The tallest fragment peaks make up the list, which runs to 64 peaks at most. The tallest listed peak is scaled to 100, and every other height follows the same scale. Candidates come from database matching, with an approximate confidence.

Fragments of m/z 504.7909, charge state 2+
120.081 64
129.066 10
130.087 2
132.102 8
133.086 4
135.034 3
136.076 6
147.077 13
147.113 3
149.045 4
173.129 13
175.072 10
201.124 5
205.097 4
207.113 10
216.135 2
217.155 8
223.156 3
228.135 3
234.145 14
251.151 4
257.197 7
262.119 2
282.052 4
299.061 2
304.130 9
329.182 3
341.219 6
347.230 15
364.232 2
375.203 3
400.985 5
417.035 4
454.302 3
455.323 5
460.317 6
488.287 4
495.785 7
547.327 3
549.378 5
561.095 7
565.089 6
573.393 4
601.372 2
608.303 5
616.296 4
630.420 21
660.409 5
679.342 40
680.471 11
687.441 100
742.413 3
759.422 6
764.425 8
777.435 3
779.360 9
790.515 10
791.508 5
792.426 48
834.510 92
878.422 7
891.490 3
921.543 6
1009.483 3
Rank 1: SSFGGLILSK (99%)
Formula: C46H77N11O14
Theoretical neutral mass: 1007.5651 Da
Bond coverage: 9 of 9
From protein: Solute carrier family 41 member 3 (SLC41A3, Q96GZ6)
Protein's organism: Homo sapiens
Observed mass: 1007.567 Da
Order not fixed by the main ion series: none
Assignments: 120.081 (imm. F); 130.087 (y1-NH3); 147.077 (a2); 147.113 (y1); 173.129 (internal-LS-CO); 175.072 (b2); 201.124 (internal-LS); 205.097 (internal-FG); 216.135 (y2-H2O); 228.135 (internal-GGL); 234.145 (y2); 262.119 (internal-FGG); 304.130 (b3-H2O); 341.219 (internal-GGLI); 347.230 (y3); 375.203 (internal-FGGL); 460.317 (y4); 495.785 (precursor-H2O^2); 573.393 (y5); 630.420 (y6); 687.441 (y7); 834.510 (y8); 921.543 (y9)

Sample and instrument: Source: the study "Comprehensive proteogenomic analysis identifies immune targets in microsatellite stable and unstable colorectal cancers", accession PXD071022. The biological source of the sample is Homo sapiens. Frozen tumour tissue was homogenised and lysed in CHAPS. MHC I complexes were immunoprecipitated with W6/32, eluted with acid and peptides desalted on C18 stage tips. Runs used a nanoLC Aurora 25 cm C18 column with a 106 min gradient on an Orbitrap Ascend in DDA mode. The sample: material: primary tumor tissue (colon); clinical group: gastrointestinal stromal tumor; extract: HLA class I peptides (W6/32 immunoprecipitation). These peptides were analyzed without prior protease digestion. Instrument | Orbitrap Ascend.